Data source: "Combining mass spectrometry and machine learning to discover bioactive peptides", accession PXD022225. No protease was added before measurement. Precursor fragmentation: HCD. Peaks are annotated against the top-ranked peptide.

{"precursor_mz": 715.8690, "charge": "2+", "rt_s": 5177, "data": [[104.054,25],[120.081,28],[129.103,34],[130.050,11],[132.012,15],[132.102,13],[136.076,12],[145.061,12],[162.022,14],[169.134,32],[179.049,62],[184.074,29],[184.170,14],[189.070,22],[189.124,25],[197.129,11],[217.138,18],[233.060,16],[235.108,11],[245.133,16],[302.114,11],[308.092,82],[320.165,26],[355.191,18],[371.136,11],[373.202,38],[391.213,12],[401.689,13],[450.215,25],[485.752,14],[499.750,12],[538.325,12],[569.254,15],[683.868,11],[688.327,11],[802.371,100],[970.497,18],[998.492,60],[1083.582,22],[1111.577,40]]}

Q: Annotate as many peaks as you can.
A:
mz,ion
132.102,y1 +L
189.124,y2 +G
320.165,y3 +M
130.050,b1 +[+42.0106]-S
688.327,b6
802.371,b7 +N
401.689,b7++
450.215,b8++ +P
998.492,b9 +V
499.750,b9++
1111.577,b10 +I
970.497,a9
1083.582,a10
104.054,Imm-M

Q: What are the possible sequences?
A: [+42.0106]-STARTENPVIMGL (0.99)